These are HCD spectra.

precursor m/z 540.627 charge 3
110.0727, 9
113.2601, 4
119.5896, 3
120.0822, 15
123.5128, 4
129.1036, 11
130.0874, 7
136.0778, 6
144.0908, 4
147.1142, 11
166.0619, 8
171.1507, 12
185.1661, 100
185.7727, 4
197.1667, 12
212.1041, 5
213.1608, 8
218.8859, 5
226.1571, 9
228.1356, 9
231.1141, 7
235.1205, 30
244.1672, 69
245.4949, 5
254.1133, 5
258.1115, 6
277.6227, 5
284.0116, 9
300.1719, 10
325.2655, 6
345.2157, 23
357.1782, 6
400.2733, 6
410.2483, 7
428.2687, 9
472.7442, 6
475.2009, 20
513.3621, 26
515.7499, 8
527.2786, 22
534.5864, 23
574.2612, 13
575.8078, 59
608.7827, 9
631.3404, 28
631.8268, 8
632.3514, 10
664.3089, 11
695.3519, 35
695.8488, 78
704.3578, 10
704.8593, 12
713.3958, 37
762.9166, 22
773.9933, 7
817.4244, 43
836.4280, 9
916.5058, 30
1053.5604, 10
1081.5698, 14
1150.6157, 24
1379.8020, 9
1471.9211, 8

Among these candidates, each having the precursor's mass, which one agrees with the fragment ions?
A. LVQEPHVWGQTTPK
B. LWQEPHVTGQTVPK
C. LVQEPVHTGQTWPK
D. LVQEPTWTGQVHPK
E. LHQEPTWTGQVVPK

A (LVQEPHVWGQTTPK). Matches among the b and y ions: 12 for A, 3 for B, 9 for C, 8 for D and 2 for E.

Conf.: near certain
Peak assignments:
110.07,Imm-H
129.10,y1-H2O+
130.09,y1-NH3+
147.11,y1+
185.17,a2+
213.16,b2+
226.16,y2-H2O+
228.14,VQ internal
235.12,PH internal
244.17,y2+
258.11,QE internal
345.22,y3+
357.18,VQE internal
527.28,y9++
575.81,y10++
631.34,y6+
695.35,y12-H2O++
695.85,y12-NH3++
704.36,y12++
704.86,y12++ M+1
817.42,y7+
916.51,y8+
1053.56,y9+
1150.62,y10+